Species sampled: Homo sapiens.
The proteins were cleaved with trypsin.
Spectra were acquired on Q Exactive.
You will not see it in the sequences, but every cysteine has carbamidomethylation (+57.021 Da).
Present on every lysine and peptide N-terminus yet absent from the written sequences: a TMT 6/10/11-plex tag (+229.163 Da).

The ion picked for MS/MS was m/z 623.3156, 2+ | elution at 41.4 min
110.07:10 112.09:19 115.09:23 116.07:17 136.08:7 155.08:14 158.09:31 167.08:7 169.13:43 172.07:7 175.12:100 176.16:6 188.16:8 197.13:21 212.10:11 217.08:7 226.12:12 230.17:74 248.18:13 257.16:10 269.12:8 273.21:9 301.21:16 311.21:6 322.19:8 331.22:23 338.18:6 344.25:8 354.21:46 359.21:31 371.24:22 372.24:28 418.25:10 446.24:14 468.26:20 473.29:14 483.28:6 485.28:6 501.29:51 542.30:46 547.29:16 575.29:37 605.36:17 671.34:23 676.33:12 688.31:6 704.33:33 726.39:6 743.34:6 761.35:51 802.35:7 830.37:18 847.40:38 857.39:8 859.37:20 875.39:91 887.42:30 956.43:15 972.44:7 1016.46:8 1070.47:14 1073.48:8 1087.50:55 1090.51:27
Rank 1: ESEEGNPVR
Conf.: near certain, 99%
Mods: only the fixed ones
Chemical formula: C48[13C]4H85N14[15N]O20
Monoisotopic mass: 1244.6200 Da
Error: -2.7 ppm
Matched intensity: 66%
Backbone bonds with an ion: 8 of 8
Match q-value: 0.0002
From protein: 17S U2 SnRNP complex component HTATSF1 (HTATSF1, O43719)
Taxon: Homo sapiens
Neutral mass: 1244.617 Da
Order not shown by the fragments: none
Annotation:
175.12,y1
875.39,b6
230.17,intact tag
761.35,b5
354.21,y3-17
542.30,y5
169.13,internal PV-28
847.40,a6
575.29,b3
704.33,b4
158.09,y1-17
359.21,b1
887.42,y8
671.34,y6
331.22,a1
371.24,y3
197.13,internal PV
468.26,y4-17
112.09,imm R-17
547.29,a3
446.24,b2
676.33,a4
212.10,internal NP
257.16,y2-17
418.25,a2
857.39,b6-18
269.12,internal GNP
172.07,internal GN
972.44,b7
217.08,internal SE
743.34,b5-18
485.28,y4